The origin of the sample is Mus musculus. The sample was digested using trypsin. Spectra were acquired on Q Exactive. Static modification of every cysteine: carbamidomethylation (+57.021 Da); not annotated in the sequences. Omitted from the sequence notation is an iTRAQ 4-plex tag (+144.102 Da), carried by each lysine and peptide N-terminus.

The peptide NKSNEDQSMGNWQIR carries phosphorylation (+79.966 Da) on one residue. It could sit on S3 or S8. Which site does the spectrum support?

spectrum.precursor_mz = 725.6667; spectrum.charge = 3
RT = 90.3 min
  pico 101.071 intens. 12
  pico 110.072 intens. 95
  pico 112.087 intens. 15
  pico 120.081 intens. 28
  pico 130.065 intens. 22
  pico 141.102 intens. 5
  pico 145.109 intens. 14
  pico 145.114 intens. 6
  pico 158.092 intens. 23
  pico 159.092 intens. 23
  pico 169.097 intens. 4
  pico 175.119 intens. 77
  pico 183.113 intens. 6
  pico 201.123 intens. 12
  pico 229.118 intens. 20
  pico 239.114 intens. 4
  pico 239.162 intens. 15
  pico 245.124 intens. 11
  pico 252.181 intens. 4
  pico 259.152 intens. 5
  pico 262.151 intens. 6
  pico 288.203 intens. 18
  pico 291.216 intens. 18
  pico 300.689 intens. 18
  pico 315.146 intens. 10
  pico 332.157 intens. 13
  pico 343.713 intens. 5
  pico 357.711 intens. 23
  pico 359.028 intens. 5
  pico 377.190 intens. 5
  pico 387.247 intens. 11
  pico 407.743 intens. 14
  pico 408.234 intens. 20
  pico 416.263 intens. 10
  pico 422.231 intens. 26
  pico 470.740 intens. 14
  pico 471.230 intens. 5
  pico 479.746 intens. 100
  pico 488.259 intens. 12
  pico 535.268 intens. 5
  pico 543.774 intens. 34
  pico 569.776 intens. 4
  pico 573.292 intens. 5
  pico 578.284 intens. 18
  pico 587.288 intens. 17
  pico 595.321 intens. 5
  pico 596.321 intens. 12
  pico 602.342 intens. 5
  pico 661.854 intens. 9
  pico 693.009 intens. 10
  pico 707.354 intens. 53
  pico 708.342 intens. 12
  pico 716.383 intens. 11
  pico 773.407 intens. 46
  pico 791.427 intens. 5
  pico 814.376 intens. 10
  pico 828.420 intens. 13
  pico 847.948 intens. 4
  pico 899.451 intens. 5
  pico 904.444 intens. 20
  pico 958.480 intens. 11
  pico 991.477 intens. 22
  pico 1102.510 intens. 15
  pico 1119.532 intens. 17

Ion(s) y8 at 991.477 and y9 at 1119.532: match for S3, no match for S8. The modified residue is S3: NKS[Phospho]NEDQSMGNWQIR.

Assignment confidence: 99%
Labelled peaks:
- 101.07: Imm-Q
- 112.09: Imm-R-NH3
- 145.11: tag ion
- 158.09: y1-NH3
- 159.09: Imm-W
- 175.12: y1
- 259.15: b1
- 288.20: y2
- 300.69: b3-H3PO4++
- 315.15: internal WQ
- 357.71: b4-H3PO4++
- 416.26: y3
- 422.23: b5-H3PO4++
- 479.75: b6-H3PO4++
- 543.77: b7-H3PO4++
- 587.29: b8-H3PO4++
- 602.34: y4
- 693.01: prec-H3PO4+++
- 716.38: y5
- 773.41: y6
- 904.44: y7
- 958.48: b6-H3PO4
- 991.48: y8
- 1102.51: y9-NH3
- 1119.53: y9